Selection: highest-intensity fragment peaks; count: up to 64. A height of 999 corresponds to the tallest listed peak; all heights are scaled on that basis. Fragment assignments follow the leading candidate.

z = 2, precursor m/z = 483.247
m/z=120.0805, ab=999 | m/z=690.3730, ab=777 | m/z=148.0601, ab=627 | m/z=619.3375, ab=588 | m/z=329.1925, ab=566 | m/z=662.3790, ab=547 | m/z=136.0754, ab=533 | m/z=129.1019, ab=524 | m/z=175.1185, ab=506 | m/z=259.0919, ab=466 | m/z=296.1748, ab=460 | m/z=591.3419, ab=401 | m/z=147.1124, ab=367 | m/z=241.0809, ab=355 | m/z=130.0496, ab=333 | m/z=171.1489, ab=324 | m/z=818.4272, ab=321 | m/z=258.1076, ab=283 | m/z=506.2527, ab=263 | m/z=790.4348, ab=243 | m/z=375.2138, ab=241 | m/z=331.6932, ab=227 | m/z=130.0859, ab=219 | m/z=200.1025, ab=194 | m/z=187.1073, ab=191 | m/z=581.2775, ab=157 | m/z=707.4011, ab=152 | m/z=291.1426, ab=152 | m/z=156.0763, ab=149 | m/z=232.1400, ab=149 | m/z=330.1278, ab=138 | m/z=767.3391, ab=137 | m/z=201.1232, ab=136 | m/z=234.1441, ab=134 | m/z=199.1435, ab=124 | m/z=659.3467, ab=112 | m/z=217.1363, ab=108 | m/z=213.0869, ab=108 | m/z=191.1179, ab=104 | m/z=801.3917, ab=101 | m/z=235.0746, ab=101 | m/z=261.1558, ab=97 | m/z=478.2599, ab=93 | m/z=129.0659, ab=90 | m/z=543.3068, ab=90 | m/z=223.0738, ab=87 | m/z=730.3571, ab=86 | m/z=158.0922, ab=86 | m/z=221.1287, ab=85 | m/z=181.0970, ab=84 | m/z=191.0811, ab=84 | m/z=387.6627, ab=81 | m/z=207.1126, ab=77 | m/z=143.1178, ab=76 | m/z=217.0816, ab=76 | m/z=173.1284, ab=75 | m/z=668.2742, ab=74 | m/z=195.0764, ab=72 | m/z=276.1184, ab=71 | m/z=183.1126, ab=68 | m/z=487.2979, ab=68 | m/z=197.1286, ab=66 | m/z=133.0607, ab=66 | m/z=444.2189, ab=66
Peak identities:
148.0601	y1
276.1184	y2
375.2138	b3
506.2527	b4
619.3375	b5
690.3730	b6
818.4272	b7
130.0496	y1-H2O
258.1076	y2-H2O
259.0919	y2-NH3
330.1278	y3-NH3
730.3571	y6-NH3
191.1179	a2
478.2599	a4
591.3419	a5
662.3790	a6
790.4348	a7
120.0805	F immonium
Candidate peptides:
* FARMLAQE, probability 0.98
Monoisotopic mass: 964.4800 Da; Intensity explained: 46%; Bonds covered: 5 of 7; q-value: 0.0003; Protein: Calmodulin-like protein 5 (CALML5, Q9NZT1); Taxon: Homo sapiens; Observed mass: 964.479 Da

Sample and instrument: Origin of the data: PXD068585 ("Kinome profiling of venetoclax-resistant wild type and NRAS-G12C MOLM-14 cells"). The material is from Homo sapiens. Sample conditions: strain: MOLM-14; material: cells; genotype: NRAS G12C; extract: multiplexed kinase inhibitor bead enrichment. Protease used: trypsin. Fragmentation by HCD; spectra measured on Q Exactive HF.